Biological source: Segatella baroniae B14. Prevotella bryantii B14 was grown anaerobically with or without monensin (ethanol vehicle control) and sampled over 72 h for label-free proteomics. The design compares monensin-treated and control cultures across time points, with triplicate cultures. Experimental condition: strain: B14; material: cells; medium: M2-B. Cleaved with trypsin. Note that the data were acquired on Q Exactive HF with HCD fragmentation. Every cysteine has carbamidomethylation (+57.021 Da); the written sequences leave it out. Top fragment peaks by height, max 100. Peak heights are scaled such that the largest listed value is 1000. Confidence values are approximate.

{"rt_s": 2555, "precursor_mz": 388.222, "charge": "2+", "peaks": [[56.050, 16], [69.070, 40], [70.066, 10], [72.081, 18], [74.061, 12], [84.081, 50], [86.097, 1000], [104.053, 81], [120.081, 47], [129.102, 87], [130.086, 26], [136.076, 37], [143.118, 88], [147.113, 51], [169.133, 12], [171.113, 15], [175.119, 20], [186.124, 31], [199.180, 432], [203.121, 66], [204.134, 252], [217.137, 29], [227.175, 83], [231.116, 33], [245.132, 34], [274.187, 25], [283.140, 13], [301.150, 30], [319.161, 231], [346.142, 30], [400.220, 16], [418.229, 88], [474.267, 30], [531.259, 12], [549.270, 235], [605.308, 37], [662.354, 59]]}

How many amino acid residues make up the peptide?
7 residues long.

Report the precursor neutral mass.
Subtract 1.00728 from the m/z and multiply the result by 2: 774.429 Da.

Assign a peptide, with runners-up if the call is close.
IIMVDGK - 99%

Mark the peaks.
86.10 is imm. L/I; 199.18 is a2; 204.13 is y2; 549.27 is y5; 319.16 is y3; 418.23 is y4; 129.10 is y1-H2O; 227.18 is b2; 104.05 is imm. M; 203.12 is MV-CO internal; 662.35 is y6; 147.11 is y1; 84.08 is imm. K-NH3; 245.13 is IM internal; 231.12 is MV internal; 186.12 is y2-H2O; 346.14 is MVD internal; 301.15 is y3-H2O; 217.14 is IM-CO internal; 130.09 is y1-NH3; 72.08 is imm. V; 400.22 is y4-H2O; 531.26 is y5-H2O

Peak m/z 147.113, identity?
m/z 147.113 is identified as y1, representing the last residue (K), charge 1+.